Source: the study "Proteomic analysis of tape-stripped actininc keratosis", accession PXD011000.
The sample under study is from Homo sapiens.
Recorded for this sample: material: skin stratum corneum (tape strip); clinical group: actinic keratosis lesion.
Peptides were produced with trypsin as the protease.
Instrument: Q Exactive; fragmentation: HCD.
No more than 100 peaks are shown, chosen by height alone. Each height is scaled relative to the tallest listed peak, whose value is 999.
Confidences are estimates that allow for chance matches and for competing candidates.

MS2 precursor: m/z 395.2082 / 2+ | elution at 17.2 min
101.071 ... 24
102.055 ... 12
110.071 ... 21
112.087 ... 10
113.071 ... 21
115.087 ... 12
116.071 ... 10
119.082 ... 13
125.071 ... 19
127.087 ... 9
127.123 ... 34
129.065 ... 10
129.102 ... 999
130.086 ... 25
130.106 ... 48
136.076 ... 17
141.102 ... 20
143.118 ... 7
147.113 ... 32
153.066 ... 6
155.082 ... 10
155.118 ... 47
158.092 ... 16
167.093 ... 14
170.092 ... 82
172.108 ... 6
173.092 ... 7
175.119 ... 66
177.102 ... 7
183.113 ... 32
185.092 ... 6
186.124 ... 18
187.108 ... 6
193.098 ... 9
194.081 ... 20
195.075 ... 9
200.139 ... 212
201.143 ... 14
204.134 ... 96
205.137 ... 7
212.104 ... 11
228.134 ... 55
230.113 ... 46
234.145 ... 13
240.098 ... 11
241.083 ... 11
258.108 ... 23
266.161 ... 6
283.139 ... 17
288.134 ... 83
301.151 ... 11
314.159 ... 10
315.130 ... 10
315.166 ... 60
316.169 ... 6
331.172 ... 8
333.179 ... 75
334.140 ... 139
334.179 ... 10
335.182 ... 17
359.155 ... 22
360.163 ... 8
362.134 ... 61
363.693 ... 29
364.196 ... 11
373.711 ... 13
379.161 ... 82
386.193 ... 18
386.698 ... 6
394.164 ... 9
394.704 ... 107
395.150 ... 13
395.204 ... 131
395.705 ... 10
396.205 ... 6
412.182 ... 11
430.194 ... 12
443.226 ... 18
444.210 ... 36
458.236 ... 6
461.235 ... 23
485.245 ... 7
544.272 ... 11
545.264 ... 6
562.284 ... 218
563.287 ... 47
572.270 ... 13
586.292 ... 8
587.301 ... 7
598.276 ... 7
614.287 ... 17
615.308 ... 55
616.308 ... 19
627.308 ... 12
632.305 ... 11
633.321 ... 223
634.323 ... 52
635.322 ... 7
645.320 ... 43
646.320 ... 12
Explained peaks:
y1 147.113
y2 204.134
y3 333.179
y4 461.235
y5 562.284
y6 633.321
b2 228.134
y1-NH3 130.086
y2-H2O 186.124
y2-NH3 187.108
y3-H2O 315.166
y4-H2O 443.226
y4-NH3 444.210
y5-H2O 544.272
y6-H2O 615.308
a1 129.102
a2 200.139
int AT-H2O 155.082
int AT 173.092
int TQ-H2O 212.104
int TQ 230.113
int QE-H2O 240.098
int QE 258.108
int ATQ-H2O 283.139
int ATQ 301.151
int QEG 315.130
int TQE 359.155
int ATQE 430.194
immonium Q 101.071
immonium E 102.055
a1 13C 130.106
a2 13C 201.143
y2 13C 205.137
y3-H2O 13C 316.169
y5 13C 563.287
y6-H2O 13C 616.308
y6 13C 634.323
y6 13C2 635.322
Match: [Carbamidomethyl]-VATQEGK
Estimated confidence: 0.85
Mods: carbamidomethylation on the N-terminus | Elemental formula: C32H56N10O13 | Calculated mass: 788.4028 Da | Mass error: -1.2 ppm | Matched intensity: 63% | Cleavages seen: 6 of 6 | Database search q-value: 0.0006 | From protein: Gamma-glutamylcyclotransferase (GGCT, O75223) | Residues: 112-118 | Observed mass: 788.402 Da | Stretches of unproven order: none